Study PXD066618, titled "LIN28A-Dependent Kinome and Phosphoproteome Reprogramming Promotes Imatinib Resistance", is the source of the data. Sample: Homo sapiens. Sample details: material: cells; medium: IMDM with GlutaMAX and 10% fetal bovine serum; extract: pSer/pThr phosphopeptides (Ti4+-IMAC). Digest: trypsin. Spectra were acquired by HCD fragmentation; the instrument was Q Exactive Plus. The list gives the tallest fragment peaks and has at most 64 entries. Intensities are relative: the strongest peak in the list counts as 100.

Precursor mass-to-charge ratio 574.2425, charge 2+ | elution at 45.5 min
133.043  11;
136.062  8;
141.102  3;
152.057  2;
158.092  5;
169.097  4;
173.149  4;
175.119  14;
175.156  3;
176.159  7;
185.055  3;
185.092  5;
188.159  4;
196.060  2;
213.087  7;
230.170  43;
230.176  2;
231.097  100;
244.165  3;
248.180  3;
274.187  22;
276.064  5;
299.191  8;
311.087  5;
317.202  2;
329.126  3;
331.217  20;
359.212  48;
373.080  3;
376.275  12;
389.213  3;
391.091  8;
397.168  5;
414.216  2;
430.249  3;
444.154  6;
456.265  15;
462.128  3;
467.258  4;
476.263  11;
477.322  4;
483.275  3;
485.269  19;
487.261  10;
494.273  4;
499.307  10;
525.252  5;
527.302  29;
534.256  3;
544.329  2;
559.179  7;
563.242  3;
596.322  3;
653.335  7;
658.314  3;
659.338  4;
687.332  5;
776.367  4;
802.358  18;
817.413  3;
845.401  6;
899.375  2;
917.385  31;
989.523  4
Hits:
* [+229.1629]-EPAC[+57.0215]DDPD | 98%
Molecular formula: C43[13C]4H71N10[15N]O20S | Calculated monoisotopic mass: 1146.4702 Da | Error: +0.2 ppm | Explained intensity: 63% | Cleavages seen: 6 of 7 | From protein: Alpha-2-HS-glycoprotein (AHSG, P12763) | Position in protein: 29-36 | Taxon: Bos taurus | Measured neutral mass: 1146.470 Da | Residues whose order the peaks leave open: P7-D8
Fragment assignments:
y2 231.10
b1 359.21
cleaved tag 230.17
b6 917.39
b3 527.30
a1 331.22
b5 802.36
b2 456.27
immonium C(cam) 133.04
a3 499.31
int C[+57.0215]DD 391.09
int PAC[+57.0215]DD 559.18
y2-H2O 213.09
int PAC[+57.0215]D 444.15
int C[+57.0215]D 276.06
b4 687.33
a4 659.34
int PA 169.10
int PAC[+57.0215] 329.13
int PA-CO 141.10
int AC[+57.0215]DD 462.13
b6-H2O 899.38